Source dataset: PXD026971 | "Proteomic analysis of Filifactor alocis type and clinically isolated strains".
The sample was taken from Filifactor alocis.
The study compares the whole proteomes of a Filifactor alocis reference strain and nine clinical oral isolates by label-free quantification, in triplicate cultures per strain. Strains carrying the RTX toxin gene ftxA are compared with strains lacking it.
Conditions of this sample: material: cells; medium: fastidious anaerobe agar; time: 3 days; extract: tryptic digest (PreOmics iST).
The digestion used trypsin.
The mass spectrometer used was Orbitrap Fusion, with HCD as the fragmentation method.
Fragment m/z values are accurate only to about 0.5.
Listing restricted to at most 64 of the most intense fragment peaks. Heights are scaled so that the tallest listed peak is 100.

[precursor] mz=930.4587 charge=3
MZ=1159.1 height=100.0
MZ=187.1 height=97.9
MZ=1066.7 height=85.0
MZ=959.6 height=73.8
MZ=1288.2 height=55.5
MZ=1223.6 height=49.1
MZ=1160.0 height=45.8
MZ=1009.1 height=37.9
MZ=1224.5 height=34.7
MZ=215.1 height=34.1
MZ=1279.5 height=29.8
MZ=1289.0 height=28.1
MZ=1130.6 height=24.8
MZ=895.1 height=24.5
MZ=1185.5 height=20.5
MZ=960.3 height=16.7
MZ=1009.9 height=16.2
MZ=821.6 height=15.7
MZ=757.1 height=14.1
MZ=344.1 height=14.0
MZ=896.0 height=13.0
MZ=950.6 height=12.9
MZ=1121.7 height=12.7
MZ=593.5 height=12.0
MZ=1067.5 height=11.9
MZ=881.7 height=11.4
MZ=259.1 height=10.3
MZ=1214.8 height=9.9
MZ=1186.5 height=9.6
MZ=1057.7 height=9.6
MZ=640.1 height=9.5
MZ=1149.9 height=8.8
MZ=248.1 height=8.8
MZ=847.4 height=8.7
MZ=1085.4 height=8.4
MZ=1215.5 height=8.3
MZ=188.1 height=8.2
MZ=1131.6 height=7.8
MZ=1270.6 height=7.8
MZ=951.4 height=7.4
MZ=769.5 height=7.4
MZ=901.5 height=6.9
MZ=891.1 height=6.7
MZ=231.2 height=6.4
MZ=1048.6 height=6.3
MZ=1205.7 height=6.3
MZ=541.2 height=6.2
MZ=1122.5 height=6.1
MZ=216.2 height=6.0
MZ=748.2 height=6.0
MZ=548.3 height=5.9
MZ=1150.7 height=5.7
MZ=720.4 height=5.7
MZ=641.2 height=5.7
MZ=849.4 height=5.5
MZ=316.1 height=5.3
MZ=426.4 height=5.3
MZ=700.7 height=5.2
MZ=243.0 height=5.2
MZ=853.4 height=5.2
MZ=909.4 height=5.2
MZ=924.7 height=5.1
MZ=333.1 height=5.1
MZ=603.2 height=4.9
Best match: TLEEGQDVEFEIVDGARGPQASNVTK [very strong]
PTMs: none | Molecular formula: C118H189N33O45 | Mass error: +1.0 ppm | Source protein: Cold shock protein CspA (cspA, D6GPI2)
Fragment assignments:
MZ=1159.1 height=100.0 annotation=y(22) 2+
MZ=187.1 height=97.9 annotation=a(2)
MZ=1066.7 height=85.0 annotation=y(20) 2+
MZ=959.6 height=73.8 annotation=y(18) 2+
MZ=1288.2 height=55.5 annotation=y(24) 2+
MZ=1223.6 height=49.1 annotation=y(23) 2+
MZ=1160.0 height=45.8 annotation=unknown
MZ=1009.1 height=37.9 annotation=y(19) 2+
MZ=1224.5 height=34.7 annotation=unknown
MZ=215.1 height=34.1 annotation=b(2)
MZ=1279.5 height=29.8 annotation=y(24)-NH3 2+ or y(24)-H2O 2+
MZ=1289.0 height=28.1 annotation=unknown
MZ=1130.6 height=24.8 annotation=y(21) 2+
MZ=895.1 height=24.5 annotation=y(17) 2+
MZ=1185.5 height=20.5 annotation=y(12)
MZ=960.3 height=16.7 annotation=unknown
MZ=1009.9 height=16.2 annotation=unknown
MZ=821.6 height=15.7 annotation=y(16) 2+
MZ=757.1 height=14.1 annotation=y(15) 2+
MZ=344.1 height=14.0 annotation=b(3)
MZ=896.0 height=13.0 annotation=unknown
MZ=950.6 height=12.9 annotation=y(18)-H2O 2+
MZ=1121.7 height=12.7 annotation=b(21) 2+ or y(21)-H2O 2+
MZ=593.5 height=12.0 annotation=y(12) 2+
MZ=1067.5 height=11.9 annotation=unknown
MZ=881.7 height=11.4 annotation=unknown
MZ=259.1 height=10.3 annotation=unknown
MZ=1214.8 height=9.9 annotation=unknown
MZ=1186.5 height=9.6 annotation=y(12) iso1
MZ=1057.7 height=9.6 annotation=y(10) or y(20)-H2O 2+
MZ=640.1 height=9.5 annotation=y(18) 3+ or b(6)-H2O
MZ=1149.9 height=8.8 annotation=unknown
MZ=248.1 height=8.8 annotation=y(2)
MZ=847.4 height=8.7 annotation=unknown
MZ=1085.4 height=8.4 annotation=unknown
MZ=1215.5 height=8.3 annotation=unknown
MZ=188.1 height=8.2 annotation=unknown
MZ=1131.6 height=7.8 annotation=unknown
MZ=1270.6 height=7.8 annotation=unknown
MZ=951.4 height=7.4 annotation=unknown
MZ=769.5 height=7.4 annotation=unknown
MZ=901.5 height=6.9 annotation=y(9)
MZ=891.1 height=6.7 annotation=unknown
MZ=231.2 height=6.4 annotation=unknown
MZ=1048.6 height=6.3 annotation=unknown
MZ=1205.7 height=6.3 annotation=unknown
MZ=541.2 height=6.2 annotation=unknown
MZ=1122.5 height=6.1 annotation=unknown
MZ=216.2 height=6.0 annotation=unknown
MZ=748.2 height=6.0 annotation=unknown
MZ=548.3 height=5.9 annotation=y(5)
MZ=1150.7 height=5.7 annotation=unknown
MZ=720.4 height=5.7 annotation=unknown
MZ=641.2 height=5.7 annotation=unknown
MZ=849.4 height=5.5 annotation=unknown
MZ=316.1 height=5.3 annotation=a(3)
MZ=426.4 height=5.3 annotation=unknown
MZ=700.7 height=5.2 annotation=unknown
MZ=243.0 height=5.2 annotation=unknown
MZ=853.4 height=5.2 annotation=unknown
MZ=909.4 height=5.2 annotation=unknown
MZ=924.7 height=5.1 annotation=parent-H2O 3+
MZ=333.1 height=5.1 annotation=unknown
MZ=603.2 height=4.9 annotation=unknown